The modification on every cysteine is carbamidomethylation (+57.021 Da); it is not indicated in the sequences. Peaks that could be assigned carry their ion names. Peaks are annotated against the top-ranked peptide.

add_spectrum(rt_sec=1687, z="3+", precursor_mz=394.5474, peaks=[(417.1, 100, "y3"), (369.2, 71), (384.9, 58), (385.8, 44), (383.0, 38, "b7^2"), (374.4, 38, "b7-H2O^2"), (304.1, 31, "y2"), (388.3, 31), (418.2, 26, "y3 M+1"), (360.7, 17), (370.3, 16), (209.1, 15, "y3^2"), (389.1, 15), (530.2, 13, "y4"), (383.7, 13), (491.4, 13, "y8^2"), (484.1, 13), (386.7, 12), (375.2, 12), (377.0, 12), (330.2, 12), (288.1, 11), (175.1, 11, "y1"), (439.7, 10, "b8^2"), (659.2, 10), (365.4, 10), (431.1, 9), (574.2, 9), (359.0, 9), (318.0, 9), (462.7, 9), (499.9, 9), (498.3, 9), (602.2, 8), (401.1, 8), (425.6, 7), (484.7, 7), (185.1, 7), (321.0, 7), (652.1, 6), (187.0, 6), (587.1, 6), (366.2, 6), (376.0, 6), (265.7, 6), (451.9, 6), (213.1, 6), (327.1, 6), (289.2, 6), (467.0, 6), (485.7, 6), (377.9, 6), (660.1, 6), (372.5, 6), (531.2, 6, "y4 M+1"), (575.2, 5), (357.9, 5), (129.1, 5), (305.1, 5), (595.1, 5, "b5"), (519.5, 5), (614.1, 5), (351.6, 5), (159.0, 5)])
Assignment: SLHEQGLLER
Assignment confidence: very high
Calculated monoisotopic mass: 1180.6200 Da
Precursor mass error: +0.3 ppm
Observed mass: 1180.620 Da
Order taken from the database: S1-L2, H3-Q5

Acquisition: The proteins had been digested by trypsin. Fragmentation | CID. Low-resolution MS/MS; allow 0.5 m/z on fragment masses.